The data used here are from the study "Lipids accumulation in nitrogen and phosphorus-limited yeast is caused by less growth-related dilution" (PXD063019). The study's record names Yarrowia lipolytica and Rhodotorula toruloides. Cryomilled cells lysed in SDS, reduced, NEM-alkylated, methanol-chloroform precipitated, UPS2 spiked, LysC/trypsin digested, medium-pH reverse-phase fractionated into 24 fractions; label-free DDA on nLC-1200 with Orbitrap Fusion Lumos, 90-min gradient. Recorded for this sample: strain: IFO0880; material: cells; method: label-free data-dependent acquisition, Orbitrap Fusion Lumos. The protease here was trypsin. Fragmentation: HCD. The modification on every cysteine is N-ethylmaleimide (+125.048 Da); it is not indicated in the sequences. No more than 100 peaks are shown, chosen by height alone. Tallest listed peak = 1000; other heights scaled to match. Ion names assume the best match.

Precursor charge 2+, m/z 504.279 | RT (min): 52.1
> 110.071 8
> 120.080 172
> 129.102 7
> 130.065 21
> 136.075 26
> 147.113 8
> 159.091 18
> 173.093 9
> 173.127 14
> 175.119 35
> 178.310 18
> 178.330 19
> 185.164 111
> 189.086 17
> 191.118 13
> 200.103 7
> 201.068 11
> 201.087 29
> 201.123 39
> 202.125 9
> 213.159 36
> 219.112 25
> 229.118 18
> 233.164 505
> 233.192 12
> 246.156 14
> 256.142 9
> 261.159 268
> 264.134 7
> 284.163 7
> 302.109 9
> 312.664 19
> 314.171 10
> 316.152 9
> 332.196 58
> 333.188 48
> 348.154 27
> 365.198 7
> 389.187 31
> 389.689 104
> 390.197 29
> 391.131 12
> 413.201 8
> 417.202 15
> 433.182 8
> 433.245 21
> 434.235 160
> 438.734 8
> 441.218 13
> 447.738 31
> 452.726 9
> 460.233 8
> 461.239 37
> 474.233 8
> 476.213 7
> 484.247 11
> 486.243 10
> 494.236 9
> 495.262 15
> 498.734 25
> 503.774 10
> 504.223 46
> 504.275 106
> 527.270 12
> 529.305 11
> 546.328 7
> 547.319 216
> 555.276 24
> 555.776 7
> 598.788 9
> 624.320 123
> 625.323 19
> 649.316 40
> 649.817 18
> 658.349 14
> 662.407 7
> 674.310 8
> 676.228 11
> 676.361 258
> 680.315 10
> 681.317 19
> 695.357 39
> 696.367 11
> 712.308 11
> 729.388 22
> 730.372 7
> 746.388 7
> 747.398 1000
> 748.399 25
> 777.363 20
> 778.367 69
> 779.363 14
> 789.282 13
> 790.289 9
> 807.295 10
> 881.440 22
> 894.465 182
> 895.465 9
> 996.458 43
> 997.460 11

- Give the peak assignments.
  120.080 is F immonium, 173.093 is internal AE-CO, 175.119 is y1+, 189.086 is internal TS, 191.118 is internal FA-CO, 201.087 is internal AE, 219.112 is internal FA, 233.164 is a2+, 246.156 is y2+, 261.159 is b2+, 314.171 is internal AEL, 332.196 is b3+, 333.188 is y3+, 348.154 is internal FAE, 365.198 is y7-H2O++, 433.245 is a4+, 434.235 is y4+, 438.734 is y8-H2O++, 447.738 is y8++, 461.239 is b4+, 529.305 is y5-H2O+, 547.319 is y5+, 658.349 is y6-H2O+, 676.361 is y6+, 729.388 is y7-H2O+, 730.372 is y7-NH3+, 747.398 is y7+, 748.399 is y7+ 13C, 894.465 is y8+, 895.465 is y8+ 13C

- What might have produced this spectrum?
  LFAELTSAR
Reliability: very high
Next best: n/a
Looks chimeric with: LVTSIDWAPHTNR (3+, m/z 503.93): 213.159 is b2+, 527.270 is y4+, 624.320 is y5+, 695.357 is y6+, 881.440 is y7+, 996.458 is y8+